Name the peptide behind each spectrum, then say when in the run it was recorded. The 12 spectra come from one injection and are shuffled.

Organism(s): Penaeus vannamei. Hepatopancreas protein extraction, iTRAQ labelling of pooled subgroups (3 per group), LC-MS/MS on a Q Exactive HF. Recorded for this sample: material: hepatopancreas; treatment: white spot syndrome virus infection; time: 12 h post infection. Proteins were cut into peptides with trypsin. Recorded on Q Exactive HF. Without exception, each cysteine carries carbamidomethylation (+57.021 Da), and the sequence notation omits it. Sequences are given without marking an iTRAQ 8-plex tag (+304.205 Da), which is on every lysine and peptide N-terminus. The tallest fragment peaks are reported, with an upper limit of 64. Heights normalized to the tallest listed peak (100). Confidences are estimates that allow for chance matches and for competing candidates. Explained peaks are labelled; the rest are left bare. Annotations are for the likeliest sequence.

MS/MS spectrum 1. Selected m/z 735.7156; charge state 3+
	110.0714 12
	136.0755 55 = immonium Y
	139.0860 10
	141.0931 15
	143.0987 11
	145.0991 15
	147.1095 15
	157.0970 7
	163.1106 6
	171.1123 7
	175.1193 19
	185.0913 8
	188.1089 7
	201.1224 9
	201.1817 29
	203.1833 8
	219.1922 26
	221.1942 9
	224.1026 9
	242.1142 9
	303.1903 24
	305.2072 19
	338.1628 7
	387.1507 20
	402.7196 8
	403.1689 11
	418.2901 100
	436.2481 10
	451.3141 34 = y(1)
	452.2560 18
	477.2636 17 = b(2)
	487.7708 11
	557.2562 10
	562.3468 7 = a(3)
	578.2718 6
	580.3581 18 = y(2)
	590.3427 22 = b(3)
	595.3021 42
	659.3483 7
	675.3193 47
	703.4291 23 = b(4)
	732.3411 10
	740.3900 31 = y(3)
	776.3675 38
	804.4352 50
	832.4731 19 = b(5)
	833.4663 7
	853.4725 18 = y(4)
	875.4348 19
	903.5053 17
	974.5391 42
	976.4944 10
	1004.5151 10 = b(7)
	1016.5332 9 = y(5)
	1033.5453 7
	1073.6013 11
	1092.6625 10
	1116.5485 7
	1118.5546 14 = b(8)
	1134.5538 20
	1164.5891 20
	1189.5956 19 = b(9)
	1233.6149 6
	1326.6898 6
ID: GDLLEGDNAYLCEK
Probability correct: 0.99
Not ruled out: none
RT (min): 41.9

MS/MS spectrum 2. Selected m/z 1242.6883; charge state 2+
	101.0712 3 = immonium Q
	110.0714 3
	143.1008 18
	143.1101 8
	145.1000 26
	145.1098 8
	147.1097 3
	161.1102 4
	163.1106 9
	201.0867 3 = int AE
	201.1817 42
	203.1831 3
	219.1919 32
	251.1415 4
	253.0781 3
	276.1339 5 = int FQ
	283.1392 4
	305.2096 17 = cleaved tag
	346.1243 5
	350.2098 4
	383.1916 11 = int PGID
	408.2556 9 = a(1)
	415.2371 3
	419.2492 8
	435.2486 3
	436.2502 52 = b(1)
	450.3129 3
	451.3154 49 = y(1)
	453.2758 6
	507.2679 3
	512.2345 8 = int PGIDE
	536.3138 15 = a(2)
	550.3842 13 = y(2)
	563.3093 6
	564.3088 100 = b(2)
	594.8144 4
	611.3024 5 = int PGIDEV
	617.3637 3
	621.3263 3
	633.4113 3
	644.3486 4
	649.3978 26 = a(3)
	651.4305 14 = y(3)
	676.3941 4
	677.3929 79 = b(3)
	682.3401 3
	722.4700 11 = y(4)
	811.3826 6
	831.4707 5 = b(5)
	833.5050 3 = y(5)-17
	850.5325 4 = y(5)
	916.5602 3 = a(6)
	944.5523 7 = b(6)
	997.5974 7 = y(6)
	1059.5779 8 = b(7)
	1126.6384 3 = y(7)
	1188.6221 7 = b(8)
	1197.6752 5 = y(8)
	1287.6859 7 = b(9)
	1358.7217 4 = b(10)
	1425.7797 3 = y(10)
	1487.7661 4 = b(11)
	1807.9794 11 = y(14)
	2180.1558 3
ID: MQLPGIDEVAEFQATVK
Probability correct: 0.99
Not ruled out: none
RT (min): 53.8

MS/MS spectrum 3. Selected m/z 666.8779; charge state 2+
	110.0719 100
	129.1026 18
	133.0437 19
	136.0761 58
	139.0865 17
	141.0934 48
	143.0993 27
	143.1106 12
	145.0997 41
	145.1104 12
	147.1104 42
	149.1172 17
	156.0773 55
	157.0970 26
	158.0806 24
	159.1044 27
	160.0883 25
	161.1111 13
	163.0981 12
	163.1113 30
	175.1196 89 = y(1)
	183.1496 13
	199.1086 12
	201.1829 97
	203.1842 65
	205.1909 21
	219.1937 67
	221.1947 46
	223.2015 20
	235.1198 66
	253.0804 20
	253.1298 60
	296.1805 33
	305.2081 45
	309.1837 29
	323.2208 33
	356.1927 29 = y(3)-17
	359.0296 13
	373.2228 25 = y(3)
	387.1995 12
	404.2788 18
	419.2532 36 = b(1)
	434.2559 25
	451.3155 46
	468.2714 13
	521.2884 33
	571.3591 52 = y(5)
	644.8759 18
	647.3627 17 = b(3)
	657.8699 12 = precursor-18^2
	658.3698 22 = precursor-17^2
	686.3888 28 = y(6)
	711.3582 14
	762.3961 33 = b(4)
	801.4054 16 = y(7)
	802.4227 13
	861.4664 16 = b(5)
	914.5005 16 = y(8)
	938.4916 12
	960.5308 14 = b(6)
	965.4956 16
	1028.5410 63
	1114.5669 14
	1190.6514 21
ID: NIDDVVPTR
Probability correct: 0.99
Not ruled out: none
RT (min): 32.3

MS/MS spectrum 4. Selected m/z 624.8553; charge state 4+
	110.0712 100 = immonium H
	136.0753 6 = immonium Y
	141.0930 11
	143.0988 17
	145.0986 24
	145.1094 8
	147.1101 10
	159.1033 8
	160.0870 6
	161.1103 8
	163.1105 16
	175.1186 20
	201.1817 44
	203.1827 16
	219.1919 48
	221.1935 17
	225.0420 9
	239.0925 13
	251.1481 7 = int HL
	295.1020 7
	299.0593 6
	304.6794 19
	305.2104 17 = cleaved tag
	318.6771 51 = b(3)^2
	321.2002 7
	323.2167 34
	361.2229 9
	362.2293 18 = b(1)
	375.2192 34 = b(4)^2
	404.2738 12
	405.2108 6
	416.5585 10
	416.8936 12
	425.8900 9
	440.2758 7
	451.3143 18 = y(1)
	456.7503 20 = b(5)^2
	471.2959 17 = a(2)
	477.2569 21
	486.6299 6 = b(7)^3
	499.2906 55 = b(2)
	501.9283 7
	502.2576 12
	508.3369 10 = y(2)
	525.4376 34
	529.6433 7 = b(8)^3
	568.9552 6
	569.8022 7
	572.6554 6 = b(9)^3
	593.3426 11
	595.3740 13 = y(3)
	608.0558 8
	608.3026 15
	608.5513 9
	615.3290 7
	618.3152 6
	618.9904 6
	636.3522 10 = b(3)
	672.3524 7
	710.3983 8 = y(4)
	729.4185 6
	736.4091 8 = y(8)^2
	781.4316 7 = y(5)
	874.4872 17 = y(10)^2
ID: GHHLYIKEEADSGK
Probability correct: 0.99
Not ruled out: none
RT (min): 23.9

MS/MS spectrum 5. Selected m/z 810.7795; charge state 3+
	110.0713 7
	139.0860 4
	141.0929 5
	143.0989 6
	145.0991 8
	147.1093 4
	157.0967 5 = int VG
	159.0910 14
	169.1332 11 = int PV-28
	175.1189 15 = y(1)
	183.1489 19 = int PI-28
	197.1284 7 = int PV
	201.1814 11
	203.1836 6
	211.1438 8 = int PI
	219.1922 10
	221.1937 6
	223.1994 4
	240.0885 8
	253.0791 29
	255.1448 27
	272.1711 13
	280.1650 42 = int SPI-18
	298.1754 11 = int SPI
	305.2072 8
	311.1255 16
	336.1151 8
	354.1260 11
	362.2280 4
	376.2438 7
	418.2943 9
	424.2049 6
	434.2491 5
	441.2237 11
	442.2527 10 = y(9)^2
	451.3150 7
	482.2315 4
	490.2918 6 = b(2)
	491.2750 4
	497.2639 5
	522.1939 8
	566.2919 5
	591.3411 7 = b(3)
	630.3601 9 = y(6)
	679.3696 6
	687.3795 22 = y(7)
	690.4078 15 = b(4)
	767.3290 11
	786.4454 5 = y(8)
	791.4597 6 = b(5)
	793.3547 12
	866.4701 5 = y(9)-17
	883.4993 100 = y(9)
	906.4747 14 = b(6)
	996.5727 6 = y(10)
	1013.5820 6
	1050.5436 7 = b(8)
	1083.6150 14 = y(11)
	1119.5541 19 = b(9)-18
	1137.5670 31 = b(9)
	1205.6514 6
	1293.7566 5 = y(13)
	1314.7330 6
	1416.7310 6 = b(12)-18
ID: GQTVTDSGSPISIPVGPSTLGR
Probability correct: 0.99
Not ruled out: none
RT (min): 44.6

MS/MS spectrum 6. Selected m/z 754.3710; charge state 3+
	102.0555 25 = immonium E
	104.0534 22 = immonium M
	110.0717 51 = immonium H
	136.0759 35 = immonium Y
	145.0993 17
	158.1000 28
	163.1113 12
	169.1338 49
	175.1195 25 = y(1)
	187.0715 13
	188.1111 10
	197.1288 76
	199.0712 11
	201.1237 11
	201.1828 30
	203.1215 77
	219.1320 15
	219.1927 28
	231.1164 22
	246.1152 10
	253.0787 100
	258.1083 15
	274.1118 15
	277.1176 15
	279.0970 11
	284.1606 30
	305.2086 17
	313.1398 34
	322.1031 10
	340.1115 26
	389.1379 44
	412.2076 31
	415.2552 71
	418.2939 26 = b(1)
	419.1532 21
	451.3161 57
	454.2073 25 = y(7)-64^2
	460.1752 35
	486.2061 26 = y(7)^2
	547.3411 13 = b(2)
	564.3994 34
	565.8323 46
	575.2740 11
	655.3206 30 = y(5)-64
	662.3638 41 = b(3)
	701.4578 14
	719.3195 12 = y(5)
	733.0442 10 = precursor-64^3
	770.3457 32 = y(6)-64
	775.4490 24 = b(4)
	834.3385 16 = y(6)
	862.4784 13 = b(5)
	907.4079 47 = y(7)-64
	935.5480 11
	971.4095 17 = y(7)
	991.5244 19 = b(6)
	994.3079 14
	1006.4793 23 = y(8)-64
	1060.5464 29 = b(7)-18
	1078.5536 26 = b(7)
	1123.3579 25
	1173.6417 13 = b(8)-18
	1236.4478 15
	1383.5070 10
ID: LEDLSESIVHDFSYM(+15.99)R
Probability correct: 0.99
Not ruled out: none
RT (min): 55.9

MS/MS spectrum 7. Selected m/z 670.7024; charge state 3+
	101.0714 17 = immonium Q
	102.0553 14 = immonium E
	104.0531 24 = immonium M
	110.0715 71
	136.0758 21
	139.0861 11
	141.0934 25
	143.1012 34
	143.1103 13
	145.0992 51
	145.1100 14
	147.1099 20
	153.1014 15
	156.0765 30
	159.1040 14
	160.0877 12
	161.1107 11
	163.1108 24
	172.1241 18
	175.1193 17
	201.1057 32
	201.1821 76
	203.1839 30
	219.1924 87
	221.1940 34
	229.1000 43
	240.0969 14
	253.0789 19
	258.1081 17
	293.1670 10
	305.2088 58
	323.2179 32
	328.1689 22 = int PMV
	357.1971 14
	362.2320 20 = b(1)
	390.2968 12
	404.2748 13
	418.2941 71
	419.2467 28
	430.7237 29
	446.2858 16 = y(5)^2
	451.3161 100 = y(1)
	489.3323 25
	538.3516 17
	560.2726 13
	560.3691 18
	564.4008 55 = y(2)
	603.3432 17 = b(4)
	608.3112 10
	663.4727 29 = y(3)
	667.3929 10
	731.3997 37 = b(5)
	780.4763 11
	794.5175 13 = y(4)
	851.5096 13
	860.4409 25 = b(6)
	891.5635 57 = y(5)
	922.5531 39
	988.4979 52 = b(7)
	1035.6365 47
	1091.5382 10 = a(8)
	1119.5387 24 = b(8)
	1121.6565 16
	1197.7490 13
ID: GGPSQEQMPMVLK
Probability correct: 0.99
Not ruled out: none
RT (min): 38.7

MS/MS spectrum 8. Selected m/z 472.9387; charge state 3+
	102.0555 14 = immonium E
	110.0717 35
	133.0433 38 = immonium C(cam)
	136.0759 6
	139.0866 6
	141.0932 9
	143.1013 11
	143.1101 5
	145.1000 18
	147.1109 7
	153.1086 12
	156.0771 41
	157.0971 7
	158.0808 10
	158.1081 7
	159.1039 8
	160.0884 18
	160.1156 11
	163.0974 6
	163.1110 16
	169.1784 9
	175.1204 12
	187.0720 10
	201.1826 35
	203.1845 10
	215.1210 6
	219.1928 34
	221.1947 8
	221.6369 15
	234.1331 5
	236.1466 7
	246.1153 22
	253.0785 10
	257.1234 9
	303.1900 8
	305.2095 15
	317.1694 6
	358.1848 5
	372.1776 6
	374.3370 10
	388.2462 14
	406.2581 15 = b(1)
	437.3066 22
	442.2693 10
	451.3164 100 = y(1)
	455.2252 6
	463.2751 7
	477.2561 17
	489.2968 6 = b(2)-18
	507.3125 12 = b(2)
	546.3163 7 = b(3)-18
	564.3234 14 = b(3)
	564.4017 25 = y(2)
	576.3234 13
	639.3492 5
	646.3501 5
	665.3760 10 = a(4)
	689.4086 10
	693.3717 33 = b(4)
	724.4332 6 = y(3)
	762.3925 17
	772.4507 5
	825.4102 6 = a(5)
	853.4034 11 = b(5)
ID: TTGECLK
Probability correct: 0.99
Not ruled out: none
RT (min): 22.6

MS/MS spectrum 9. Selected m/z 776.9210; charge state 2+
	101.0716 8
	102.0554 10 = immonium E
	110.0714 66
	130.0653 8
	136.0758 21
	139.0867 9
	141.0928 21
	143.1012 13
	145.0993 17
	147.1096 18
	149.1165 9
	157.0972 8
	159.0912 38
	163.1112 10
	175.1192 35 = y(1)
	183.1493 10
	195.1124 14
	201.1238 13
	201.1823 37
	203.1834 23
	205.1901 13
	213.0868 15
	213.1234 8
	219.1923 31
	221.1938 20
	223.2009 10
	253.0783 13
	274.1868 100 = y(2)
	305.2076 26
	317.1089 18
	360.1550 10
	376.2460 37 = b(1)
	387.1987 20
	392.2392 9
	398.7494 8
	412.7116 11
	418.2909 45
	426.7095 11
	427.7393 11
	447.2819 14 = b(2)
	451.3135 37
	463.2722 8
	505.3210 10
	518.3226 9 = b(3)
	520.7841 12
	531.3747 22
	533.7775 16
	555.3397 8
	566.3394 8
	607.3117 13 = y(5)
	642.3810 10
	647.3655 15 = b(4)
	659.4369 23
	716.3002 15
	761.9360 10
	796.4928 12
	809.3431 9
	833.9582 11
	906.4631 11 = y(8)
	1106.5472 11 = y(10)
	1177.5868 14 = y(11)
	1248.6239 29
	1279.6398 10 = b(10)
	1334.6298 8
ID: AAAELGEAFDVR
Probability correct: 0.99
Not ruled out: none
RT (min): 47.0

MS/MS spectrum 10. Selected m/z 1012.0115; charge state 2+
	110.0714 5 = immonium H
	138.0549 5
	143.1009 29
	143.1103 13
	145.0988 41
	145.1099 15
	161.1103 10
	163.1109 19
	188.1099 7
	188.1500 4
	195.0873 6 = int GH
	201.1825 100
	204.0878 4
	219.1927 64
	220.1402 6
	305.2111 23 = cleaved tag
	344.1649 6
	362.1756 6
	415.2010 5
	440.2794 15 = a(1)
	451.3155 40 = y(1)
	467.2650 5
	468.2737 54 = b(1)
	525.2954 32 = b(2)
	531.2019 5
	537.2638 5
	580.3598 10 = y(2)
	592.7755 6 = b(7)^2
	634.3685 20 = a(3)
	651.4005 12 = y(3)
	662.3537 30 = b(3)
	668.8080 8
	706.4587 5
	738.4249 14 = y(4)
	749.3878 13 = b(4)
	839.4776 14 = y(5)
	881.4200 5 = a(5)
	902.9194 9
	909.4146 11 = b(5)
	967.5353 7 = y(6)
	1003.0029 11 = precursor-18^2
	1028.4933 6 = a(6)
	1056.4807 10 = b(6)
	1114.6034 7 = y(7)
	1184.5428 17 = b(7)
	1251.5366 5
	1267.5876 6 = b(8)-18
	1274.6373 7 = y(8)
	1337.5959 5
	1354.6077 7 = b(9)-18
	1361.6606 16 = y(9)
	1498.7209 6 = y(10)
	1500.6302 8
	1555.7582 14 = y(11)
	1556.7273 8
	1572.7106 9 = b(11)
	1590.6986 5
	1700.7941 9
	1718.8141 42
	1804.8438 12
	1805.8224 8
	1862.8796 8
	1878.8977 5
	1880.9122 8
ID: YGHSCFQTSAEK
Probability correct: 0.99
Not ruled out: none
RT (min): 23.9

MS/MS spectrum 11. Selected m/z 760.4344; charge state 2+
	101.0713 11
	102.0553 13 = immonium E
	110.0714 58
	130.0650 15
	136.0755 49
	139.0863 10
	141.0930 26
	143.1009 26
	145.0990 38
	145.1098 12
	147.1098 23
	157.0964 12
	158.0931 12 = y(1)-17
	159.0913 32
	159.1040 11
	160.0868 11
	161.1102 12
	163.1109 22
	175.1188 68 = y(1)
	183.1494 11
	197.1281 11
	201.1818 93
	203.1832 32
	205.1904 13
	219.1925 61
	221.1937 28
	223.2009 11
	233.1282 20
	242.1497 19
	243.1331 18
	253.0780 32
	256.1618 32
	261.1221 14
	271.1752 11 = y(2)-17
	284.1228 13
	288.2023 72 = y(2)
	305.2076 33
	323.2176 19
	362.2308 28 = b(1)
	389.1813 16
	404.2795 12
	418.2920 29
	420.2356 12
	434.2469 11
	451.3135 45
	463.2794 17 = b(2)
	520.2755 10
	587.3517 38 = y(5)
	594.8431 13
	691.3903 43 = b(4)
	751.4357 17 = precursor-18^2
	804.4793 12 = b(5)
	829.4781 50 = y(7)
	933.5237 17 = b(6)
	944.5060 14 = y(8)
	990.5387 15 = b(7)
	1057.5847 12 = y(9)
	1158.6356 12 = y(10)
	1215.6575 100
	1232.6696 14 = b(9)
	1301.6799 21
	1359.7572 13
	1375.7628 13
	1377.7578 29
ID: GTLDLEGLELR
Probability correct: 0.99
Not ruled out: none
RT (min): 47.8

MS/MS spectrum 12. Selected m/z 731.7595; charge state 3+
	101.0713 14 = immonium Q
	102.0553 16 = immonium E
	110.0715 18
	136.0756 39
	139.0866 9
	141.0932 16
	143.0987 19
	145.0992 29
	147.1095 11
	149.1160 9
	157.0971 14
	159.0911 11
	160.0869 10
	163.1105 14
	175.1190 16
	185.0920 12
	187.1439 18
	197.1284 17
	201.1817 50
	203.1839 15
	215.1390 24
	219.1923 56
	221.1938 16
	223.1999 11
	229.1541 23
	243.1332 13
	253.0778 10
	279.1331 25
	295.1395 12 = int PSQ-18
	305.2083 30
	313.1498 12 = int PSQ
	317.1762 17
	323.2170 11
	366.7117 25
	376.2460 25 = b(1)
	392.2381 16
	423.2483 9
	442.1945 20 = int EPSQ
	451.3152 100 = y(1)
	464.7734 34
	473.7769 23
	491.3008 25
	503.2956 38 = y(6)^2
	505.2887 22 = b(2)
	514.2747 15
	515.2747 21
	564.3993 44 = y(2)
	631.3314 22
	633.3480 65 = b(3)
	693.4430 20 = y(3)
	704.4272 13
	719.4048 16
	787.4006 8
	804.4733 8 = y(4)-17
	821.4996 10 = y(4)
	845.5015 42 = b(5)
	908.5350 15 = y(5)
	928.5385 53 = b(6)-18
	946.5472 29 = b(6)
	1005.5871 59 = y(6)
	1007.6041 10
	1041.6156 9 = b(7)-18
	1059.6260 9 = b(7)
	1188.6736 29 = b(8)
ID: AEQVLTLEPSQELK
Probability correct: 0.99
Not ruled out: none
RT (min): 43.9